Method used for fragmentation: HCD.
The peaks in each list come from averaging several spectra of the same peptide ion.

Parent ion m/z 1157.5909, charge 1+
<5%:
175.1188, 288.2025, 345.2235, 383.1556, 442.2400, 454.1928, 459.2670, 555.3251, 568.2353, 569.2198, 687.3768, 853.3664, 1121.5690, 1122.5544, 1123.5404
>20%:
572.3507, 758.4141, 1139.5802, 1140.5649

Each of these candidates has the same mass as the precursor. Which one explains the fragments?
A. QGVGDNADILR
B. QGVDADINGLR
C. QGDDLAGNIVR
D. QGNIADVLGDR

The answer is B. Series b and y, matched ions: 2 for A, 7 for B, 1 for C and 1 for D.

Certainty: 99%
Annotation:
175.1188  y1
288.2025  y2
345.2235  y3
454.1928  b5-NH3
459.2670  y4
555.3251  y5-NH3
568.2353  b6-H2O
569.2198  b6-NH3
572.3507  y5
687.3768  y6
758.4141  y7
853.3664  b9-NH3
1139.5802  precursor-H2O
1140.5649  precursor-NH3